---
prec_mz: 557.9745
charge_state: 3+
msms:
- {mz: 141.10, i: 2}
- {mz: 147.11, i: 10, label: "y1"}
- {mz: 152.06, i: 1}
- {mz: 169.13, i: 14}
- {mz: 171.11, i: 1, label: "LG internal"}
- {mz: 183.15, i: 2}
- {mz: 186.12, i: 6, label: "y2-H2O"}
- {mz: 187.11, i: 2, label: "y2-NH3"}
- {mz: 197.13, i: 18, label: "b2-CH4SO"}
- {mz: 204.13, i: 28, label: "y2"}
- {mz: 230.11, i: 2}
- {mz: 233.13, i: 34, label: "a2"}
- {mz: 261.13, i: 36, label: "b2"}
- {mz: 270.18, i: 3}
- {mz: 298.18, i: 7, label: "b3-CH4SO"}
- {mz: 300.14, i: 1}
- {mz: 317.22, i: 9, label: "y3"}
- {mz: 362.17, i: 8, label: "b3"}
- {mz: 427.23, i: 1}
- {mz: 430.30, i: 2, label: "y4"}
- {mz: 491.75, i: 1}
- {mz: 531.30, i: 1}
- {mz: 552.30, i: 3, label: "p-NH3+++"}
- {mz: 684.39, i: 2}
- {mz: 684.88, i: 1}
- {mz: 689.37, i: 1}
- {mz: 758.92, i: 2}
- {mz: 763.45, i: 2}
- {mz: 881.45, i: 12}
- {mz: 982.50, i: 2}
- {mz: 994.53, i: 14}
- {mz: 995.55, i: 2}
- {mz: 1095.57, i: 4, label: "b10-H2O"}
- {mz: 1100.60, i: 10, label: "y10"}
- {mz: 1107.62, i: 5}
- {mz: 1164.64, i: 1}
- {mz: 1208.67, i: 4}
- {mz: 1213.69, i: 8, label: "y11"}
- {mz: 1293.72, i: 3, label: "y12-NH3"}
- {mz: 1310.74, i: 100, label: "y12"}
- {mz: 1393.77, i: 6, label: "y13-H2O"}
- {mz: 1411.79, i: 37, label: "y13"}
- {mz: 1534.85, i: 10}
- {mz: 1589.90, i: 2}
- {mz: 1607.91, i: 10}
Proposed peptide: M[Oxidation]LTPLGREQAELLGK
Posterior probability: 99%
PTMs: oxidation on M1; Chemical formula: C72H126N20O23S; Precursor mass error: -0.5 ppm; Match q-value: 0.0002; Protein match: Serine/threonine-protein phosphatase Pgam5, mitochondrial (pgam-5, Q09422); Measured neutral mass: 1670.902 Da; Residues whose order the peaks leave open: M1-L2, G6-E11

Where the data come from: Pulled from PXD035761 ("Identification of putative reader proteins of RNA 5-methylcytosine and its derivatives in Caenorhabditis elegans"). Sample source (organism): Caenorhabditis elegans. Sample details: material: whole worm lysate, RNA bait pulldown; time: gravid adult; medium: NGM plates with E. coli HB101. For digestion, trypsin was used. The measurements were made on Q Exactive. Fragments with a clear isotope pattern were recalculated as singly charged ions.